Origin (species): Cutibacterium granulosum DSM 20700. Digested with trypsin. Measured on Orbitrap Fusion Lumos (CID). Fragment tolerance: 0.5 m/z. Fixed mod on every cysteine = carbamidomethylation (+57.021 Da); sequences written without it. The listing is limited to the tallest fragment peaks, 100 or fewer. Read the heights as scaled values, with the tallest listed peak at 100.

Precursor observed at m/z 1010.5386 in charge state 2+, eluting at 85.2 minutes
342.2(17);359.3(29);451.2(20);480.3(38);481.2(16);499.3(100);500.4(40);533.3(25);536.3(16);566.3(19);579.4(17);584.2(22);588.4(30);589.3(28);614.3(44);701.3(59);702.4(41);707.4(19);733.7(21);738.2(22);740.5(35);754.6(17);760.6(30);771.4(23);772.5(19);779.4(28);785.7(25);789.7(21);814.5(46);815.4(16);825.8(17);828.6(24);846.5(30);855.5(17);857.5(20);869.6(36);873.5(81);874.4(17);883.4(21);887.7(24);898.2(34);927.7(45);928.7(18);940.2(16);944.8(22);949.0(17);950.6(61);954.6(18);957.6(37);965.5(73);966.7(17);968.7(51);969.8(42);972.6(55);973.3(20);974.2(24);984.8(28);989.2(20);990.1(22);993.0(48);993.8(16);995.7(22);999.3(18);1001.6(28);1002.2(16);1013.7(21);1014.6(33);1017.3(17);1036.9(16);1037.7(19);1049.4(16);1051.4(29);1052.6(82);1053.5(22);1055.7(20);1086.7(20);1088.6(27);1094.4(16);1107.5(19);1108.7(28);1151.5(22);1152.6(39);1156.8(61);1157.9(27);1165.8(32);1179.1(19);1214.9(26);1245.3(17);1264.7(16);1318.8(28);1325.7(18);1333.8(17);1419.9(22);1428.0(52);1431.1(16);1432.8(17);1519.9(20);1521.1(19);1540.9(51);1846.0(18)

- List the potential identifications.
  SVVDEILLVSGEDAISFAR [99%]

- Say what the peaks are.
  480.3 y4
779.4 y7 +DAI
965.5 y9 +GE
1052.6 y10 +S
1151.5 y11 +V
1264.7 y12 +L
869.6 b8
968.7 b9 +V
1055.7 b10 +S
1428.0 b14
1540.9 b15 +I
1846.0 b18 +SFA
950.6 b9-18
1037.7 b10-18
1001.6 p-18^2
481.2 y4 M+1
1053.5 y10 M+1

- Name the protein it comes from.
  Cysteine synthase (H641_03205, U1FCR7), residues 236 to 254.

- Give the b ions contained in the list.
  b8, b9, b10, b14, b15 and b18.